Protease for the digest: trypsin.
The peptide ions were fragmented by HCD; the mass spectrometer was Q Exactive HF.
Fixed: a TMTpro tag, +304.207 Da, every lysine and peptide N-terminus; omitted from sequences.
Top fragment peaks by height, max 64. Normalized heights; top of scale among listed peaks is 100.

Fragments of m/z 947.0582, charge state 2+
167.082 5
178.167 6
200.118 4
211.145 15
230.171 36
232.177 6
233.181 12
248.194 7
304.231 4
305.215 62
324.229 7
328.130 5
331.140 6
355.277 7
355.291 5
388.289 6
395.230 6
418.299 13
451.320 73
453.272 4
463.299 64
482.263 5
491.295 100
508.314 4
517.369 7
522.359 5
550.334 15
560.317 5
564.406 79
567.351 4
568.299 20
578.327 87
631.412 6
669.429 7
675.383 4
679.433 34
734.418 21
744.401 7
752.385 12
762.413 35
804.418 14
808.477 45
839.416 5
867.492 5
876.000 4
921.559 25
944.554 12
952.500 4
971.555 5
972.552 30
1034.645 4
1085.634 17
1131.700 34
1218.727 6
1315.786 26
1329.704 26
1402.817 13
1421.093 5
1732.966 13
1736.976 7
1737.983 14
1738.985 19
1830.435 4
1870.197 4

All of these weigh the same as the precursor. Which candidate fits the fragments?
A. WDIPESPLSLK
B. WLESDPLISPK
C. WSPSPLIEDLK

C

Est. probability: 99%
Marked peaks: 211.145 -> int(PL), 305.215 -> whole tag, 324.229 -> int(PLI), 395.230 -> int(PSPL), 451.320 -> y1, 453.272 -> int(PLIE), 463.299 -> a1, 491.295 -> b1, 508.314 -> int(PSPLI), 550.334 -> a2, 560.317 -> b2-H2O, 564.406 -> y2, 568.299 -> int(PLIED), 578.327 -> b2, 675.383 -> b3, 679.433 -> y3, 734.418 -> a4, 744.401 -> b4-H2O, 762.413 -> b4, 808.477 -> y4, 921.559 -> y5, 944.554 -> a6, 972.552 -> b6, 1034.645 -> y6, 1085.634 -> b7, 1131.700 -> y7, 1218.727 -> y8, 1315.786 -> y9, 1329.704 -> b9, 1402.817 -> y10